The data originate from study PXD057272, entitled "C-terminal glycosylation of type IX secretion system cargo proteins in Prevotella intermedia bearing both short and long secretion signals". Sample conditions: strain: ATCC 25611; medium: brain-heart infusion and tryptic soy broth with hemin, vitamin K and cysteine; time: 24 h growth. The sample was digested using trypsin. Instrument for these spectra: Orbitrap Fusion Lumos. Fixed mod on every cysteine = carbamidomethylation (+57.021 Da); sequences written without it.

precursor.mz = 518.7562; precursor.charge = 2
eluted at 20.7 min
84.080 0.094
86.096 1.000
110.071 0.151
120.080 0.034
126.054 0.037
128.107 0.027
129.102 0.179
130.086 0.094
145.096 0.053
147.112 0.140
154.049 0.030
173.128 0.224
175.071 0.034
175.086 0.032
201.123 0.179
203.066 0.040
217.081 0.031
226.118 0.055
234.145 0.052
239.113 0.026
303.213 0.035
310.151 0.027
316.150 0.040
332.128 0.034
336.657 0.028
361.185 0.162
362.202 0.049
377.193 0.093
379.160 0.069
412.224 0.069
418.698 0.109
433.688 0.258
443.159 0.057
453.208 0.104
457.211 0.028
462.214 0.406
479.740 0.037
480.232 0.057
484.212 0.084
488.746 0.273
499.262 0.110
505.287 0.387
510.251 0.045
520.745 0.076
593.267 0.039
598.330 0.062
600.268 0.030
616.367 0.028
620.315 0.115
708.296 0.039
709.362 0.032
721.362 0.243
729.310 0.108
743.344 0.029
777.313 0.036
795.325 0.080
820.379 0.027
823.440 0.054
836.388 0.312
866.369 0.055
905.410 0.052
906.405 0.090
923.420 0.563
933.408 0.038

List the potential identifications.
ISDTDW(+15.99)RK (good, 90%)

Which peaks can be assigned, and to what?
84.080 Imm-K-NH3, 86.096 Imm-L/I, 129.102 y1-H2O, 130.086 y1-NH3, 147.112 y1, 173.128 a2, 175.071 SD-CO internal, 201.123 b2, 203.066 SD internal, 217.081 DT internal, 303.213 y2, 316.150 b3, 361.185 y5(2+), 418.698 y6(2+), 453.208 y7-H2O(2+), 462.214 y7(2+), 505.287 y3, 620.315 y4, 721.362 y5, 836.388 y6, 905.410 y7-H2O, 923.420 y7

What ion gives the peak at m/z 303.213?
The peak at m/z 303.213 is y2: the last 2 residues (RK), charge 1+.

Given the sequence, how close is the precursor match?
m/z (calc) = 518.7565; error = -0.7 ppm.

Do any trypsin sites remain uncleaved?
The chain stayed uncut after R7, which makes 1.